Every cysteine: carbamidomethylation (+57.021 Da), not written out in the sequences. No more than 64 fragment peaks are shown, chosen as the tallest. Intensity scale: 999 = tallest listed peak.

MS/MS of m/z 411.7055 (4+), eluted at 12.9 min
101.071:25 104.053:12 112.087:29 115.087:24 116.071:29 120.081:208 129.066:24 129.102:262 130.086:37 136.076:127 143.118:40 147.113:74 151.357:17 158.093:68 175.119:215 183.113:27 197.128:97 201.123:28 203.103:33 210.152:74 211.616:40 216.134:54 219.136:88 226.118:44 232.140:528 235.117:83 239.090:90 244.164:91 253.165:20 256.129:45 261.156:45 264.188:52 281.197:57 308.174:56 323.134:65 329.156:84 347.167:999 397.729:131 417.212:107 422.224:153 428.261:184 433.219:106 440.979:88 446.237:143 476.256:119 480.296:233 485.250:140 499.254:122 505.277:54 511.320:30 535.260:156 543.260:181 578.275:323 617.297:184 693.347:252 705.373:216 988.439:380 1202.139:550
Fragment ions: 175.119 y1, 232.140 y2, 347.167 y3, 446.237 y4, 216.134 b2, 499.254 b8++, 433.219 b11+++, 158.093 y1-NH3, 329.156 y3-H2O, 112.087 imm R-NH3, 120.081 imm F
Top candidate: SKFKEETFSNVDGR
ID confidence: 90%
Alternatives: -
Mods: none; Explained intensity: 33%; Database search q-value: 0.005; Protein's organism: Chlamydomonas reinhardtii; Observed mass: 1642.793 Da; Stretches of unproven order: S1-K2, F3-F8, S9-N10

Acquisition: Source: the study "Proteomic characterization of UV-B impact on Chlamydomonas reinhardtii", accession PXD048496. Derived from Chlamydomonas reinhardtii. Sample details: material: cells, membrane-enriched pellet; treatment: UV-B; time: 16 h; medium: High Salt Medium. Digestion protease: trypsin. Acquisition instrument: Q Exactive HF.